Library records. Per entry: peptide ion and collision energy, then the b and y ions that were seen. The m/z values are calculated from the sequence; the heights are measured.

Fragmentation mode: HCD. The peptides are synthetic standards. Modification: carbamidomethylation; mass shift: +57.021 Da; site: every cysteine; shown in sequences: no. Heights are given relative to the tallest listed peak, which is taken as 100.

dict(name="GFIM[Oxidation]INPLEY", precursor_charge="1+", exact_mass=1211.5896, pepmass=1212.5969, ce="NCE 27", ms2={
    205.097: (3, "b2"),
    311.124: (8, "y2"),
    318.181: (31, "b3"),
    424.208: (4, "y3"),
    465.217: (96, "b4"),
    521.261: (100, "y4"),
    578.301: (52, "b5"),
    635.304: (52, "y5"),
    692.344: (57, "b6"),
    748.388: (4, "y6"),
    789.396: (21, "b7"),
    895.423: (4, "y7"),
    902.480: (38, "b8"),
    1031.523: (44, "b9")
})

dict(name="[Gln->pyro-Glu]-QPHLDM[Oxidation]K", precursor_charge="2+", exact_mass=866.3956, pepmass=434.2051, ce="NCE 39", ms2={
    147.113: (22, "y1"),
    209.092: (22, "b2"),
    287.635: (1, "b5^2"),
    294.148: (27, "y2"),
    330.163: (3, "y5^2"),
    346.151: (100, "b3"),
    409.175: (6, "y3"),
    459.235: (17, "b4"),
    522.259: (3, "y4"),
    574.262: (47, "b5"),
    659.318: (2, "y5")
})

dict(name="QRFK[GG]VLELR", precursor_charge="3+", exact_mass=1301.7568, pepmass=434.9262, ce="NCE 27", ms2={
    175.119: (8, "y1"),
    265.668: (7, "y4^2"),
    285.167: (7, "b2"),
    288.203: (38, "y2"),
    337.690: (7, "b4^2"),
    387.224: (6, "b5^2"),
    417.246: (59, "y3"),
    432.235: (11, "b3"),
    436.272: (2, "y6^2"),
    443.767: (1, "b6^2"),
    509.806: (5, "y7^2"),
    530.330: (100, "y4"),
    587.856: (10, "y8^2"),
    629.398: (36, "y5"),
    674.373: (10, "b4"),
    773.442: (5, "b5"),
    871.536: (1, "y6")
})

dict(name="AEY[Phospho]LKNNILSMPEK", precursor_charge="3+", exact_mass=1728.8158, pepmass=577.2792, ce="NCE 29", ms2={
    147.113: (9, "y1"),
    201.087: (21, "b2"),
    276.155: (1, "y2"),
    352.686: (1, "y6^2"),
    373.208: (61, "y3"),
    400.173: (1, "b6^2"),
    444.117: (19, "b3"),
    457.194: (18, "b7^2"),
    504.249: (11, "y4"),
    513.736: (10, "b8^2"),
    557.201: (9, "b4"),
    570.278: (2, "b9^2"),
    587.318: (6, "y10^2"),
    591.281: (57, "y5"),
    613.794: (3, "b10^2"),
    643.860: (5, "y11^2"),
    685.296: (3, "b5"),
    704.365: (100, "y6"),
    765.375: (44, "y12^2"),
    799.339: (5, "b6"),
    817.449: (8, "y7"),
    829.897: (8, "y13^2"),
    913.382: (27, "b7"),
    931.492: (4, "y8"),
    1026.466: (9, "b8"),
    1045.535: (5, "y9"),
    1139.550: (1, "b9")
})